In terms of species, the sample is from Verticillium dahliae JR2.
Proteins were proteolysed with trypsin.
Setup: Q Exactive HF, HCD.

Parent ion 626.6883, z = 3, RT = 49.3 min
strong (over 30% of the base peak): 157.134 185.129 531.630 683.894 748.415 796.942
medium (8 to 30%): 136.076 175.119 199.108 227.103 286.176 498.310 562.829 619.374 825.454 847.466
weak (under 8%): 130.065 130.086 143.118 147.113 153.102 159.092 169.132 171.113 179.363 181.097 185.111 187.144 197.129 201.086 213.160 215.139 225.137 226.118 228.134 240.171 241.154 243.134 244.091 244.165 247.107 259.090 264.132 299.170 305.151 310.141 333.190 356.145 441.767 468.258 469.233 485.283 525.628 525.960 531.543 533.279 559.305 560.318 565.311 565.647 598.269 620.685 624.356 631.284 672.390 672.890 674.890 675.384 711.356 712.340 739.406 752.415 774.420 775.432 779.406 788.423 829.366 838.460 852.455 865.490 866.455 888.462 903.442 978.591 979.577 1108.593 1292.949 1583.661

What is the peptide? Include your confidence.
ALTPEELEILQRPNVR
Match probability: 0.99

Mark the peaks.
ion	m/z
y13++	796.942
y11++	683.894
y12++	748.415
a2	157.134
y13+++	531.630
b2	185.129
y14++	847.466
y10++	619.374
y8++	498.310
y1	175.119
int. TP	199.108
int. PE	227.103
y9++	562.829
b3	286.176
int. LT	215.139
y4	485.283
int. PEE	356.145
y12-H2O++	739.406
y6-NH3	752.415
int. TP-CO	171.113
y11-NH3++	675.384
y7++	441.767
y11-H2O++	674.890
y14+++ M+1	565.647
y14-H2O++	838.460
int. TP-H2O	181.097
int. PEELE	598.269
y13-NH3++	788.423
int. EL	243.134
y5-NH3	624.356
int. LT-CO	187.144
int. PEELEI	711.356
int. EE	259.090
int. LT-H2O	197.129
parent-H2O+++	620.685
y8-NH3	978.591
int. PEEL	469.233
y14+++	565.311
y4-NH3	468.258